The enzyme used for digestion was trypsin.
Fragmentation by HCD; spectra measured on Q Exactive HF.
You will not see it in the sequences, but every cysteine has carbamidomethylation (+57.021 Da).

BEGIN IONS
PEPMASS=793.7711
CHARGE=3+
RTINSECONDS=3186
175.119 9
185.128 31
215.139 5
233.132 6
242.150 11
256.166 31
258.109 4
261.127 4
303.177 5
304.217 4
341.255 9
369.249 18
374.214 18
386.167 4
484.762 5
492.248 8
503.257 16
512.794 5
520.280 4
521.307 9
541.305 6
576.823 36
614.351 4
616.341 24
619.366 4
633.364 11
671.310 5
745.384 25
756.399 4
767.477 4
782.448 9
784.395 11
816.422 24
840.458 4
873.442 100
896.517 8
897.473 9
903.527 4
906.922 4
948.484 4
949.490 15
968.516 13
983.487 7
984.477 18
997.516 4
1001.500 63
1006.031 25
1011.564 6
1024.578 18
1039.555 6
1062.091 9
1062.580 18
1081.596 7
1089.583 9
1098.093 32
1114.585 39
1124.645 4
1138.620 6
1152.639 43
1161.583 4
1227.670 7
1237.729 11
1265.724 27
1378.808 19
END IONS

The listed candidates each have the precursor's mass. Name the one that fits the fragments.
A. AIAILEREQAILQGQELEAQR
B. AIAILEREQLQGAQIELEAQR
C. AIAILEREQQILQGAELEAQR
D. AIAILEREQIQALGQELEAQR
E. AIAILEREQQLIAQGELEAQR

(C)
Matched b and y ions: 18 for A, 20 for B, 28 for C, 21 for D and 25 for E.

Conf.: 0.99
Annotation:
- 175.12: y1
- 185.13: b2
- 242.15: QI internal
- 256.17: b3
- 258.11: EQ internal
- 303.18: y2
- 341.26: a4
- 369.25: b4
- 374.21: y3
- 386.17: EQQ internal
- 492.25: y9-H2O²⁺
- 503.26: y4
- 512.79: b9²⁺
- 576.82: b10²⁺
- 616.34: y5
- 633.36: b11²⁺
- 745.38: y6
- 767.48: b7
- 782.45: b14²⁺
- 816.42: y7
- 873.44: y8
- 896.52: b8
- 949.49: y16²⁺
- 983.49: y9-H2O
- 984.48: y9-NH3
- 997.52: y17-NH3²⁺
- 1001.50: y9
- 1006.03: y17²⁺
- 1024.58: b9
- 1062.58: y18²⁺
- 1089.58: y19-NH3²⁺
- 1098.09: y19²⁺
- 1114.59: y10
- 1124.65: a10
- 1152.64: b10
- 1227.67: y11
- 1237.73: a11
- 1265.72: b11
- 1378.81: b12